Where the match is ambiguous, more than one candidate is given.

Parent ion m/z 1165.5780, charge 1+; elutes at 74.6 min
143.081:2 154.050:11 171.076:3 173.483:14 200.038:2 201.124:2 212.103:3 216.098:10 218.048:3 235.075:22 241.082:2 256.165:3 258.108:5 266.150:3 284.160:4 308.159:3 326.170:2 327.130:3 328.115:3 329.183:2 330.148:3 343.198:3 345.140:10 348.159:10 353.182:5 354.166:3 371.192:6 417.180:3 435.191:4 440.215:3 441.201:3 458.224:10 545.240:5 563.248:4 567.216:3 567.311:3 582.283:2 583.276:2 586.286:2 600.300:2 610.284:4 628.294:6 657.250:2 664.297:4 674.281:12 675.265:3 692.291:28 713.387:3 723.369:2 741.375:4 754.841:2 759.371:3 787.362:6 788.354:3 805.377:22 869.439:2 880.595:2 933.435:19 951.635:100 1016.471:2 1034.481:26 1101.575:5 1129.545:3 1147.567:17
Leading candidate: SM(ox)LSQEIQTL - 99%
PTMs: oxidation on M2 | Calculated monoisotopic mass: 1164.5696 Da | Share of listed intensity explained: 53% | Cleavages seen: 8 of 9 | Observed mass: 1164.571 Da | Residues the ladder does not order: S1-M2
Fragment matches: b6 (692.29), b9 (1034.48), b7 (805.38), b2 (235.08), b8 (933.44), prec-H2O (1147.57), b6-H2O (674.28), internal-SQE (345.14), b3 (348.16), internal-LSQE (458.22), b6-CH4SO (628.29), b7-H2O (787.36), b4-CH4SO (371.19), b5-H2O (545.24), prec-CH4SO (1101.58), b3-CH4SO (284.16), b7-CH4SO (741.38), b4 (435.19), a6 (664.30), b5 (563.25), y3-H2O (343.20), y6-H2O (713.39), internal-SQE-H2O (327.13), b2-CH4SO (171.08), b6-NH3 (675.27), b7-NH3 (788.35), b8-CH4SO (869.44), internal-LSQ (329.18), b9-H2O (1016.47)

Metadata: The sample is from Homo sapiens. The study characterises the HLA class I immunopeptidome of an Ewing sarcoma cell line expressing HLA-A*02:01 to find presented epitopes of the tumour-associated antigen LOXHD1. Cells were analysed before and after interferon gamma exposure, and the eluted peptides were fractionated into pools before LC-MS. Conditions of this sample: run type: fraction series; strain: SK-N-MC expressing HLA-A*02:01; material: cells; health: Ewing sarcoma; treatment: untreated; extract: HLA class I peptides (bb7.2 immunoprecipitation); fraction: 8. There was no protease digestion in this experiment. The experiment used Orbitrap Fusion as its mass spectrometer.